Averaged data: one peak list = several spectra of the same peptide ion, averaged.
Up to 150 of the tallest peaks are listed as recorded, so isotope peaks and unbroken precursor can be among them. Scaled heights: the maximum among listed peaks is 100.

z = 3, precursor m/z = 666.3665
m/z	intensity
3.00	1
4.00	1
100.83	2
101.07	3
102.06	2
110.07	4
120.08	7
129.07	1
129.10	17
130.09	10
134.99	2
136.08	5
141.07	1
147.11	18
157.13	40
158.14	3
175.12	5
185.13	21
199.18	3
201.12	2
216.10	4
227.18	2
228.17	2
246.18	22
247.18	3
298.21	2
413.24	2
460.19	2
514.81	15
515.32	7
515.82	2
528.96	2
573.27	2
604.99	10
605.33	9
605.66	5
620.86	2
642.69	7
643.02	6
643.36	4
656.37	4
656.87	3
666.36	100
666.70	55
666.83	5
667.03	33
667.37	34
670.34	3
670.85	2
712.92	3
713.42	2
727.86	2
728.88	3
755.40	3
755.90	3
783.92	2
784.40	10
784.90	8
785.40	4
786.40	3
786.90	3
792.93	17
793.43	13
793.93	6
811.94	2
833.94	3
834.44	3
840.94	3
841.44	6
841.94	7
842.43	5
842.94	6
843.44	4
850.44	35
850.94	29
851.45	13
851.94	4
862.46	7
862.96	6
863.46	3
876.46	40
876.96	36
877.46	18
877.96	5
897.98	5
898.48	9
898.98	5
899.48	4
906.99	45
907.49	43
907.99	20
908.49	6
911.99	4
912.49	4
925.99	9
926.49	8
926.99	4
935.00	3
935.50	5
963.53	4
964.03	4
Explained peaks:
666.36	precursor+++
666.70	precursor+++ isotope
906.99	y15++
907.49	y15++ isotope
157.13	a2
876.46	b15++
876.96	b15++ isotope
850.44	y14++
667.37	precursor+++ 3rd isotope
667.03	precursor+++ 2nd isotope
850.94	y14++ isotope
246.18	y2
185.13	b2
907.99	y15++ 2nd isotope
877.46	b15++ 2nd isotope
147.11	y1
792.93	y13++
129.10	y1-H2O
514.81	y8++
851.45	y14++ 2nd isotope
793.43	y13++ isotope
130.09	y1-NH3
604.99	y15+++
605.33	y15+++ isotope
898.48	y15-NH3++
925.99	b16++
926.49	b16++ isotope
515.32	y8++ isotope
841.94	y14-NH3++
642.69	y16+++
643.02	y16+++ isotope
908.49	y15++ 3rd isotope
841.44	y14-H2O++
842.94	y14-NH3++ 2nd isotope
793.93	y13++ 2nd isotope
605.66	y15+++ 2nd isotope
898.98	y15-NH3++ isotope
877.96	b15++ 3rd isotope
842.43	y14-NH3++ isotope
897.98	y15-H2O++
843.44	y14-NH3++ 3rd isotope
926.99	b16++ 2nd isotope
643.36	y16+++ 2nd isotope
656.37	y11++
963.53	y16++
851.94	y14++ 3rd isotope
964.03	y16++ isotope
899.48	y15-NH3++ 2nd isotope
199.18	internal-LI-CO
712.92	y12++
656.87	y11++ isotope
247.18	y2 isotope
755.40	b13++
755.90	b13++ isotope
158.14	a2 isotope
620.86	y10++
713.42	y12++ isotope
227.18	internal-LI
460.19	internal-DC[Carbamidomethyl]LA
228.17	y2-H2O
573.27	b5
298.21	b3
783.92	y13-H2O++
515.82	y8++ 2nd isotope
413.24	b4
811.94	b14++
102.06	imm. E
Candidates:
1. ALIDC[Carbamidomethyl]LAPDRRVEIEVK (prob. 99%)
Modified residues: carbamidomethylation on C5
Chemical formula: C86H149N25O27S
Explained intensity: 88%
Backbone bonds with an ion: 12 of 16
Protein: Outer membrane protein A (ompA, P0A910)
Residues: 319-335
Species: Escherichia coli

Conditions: Sample origin: Escherichia coli. Fragmentation method: HCD.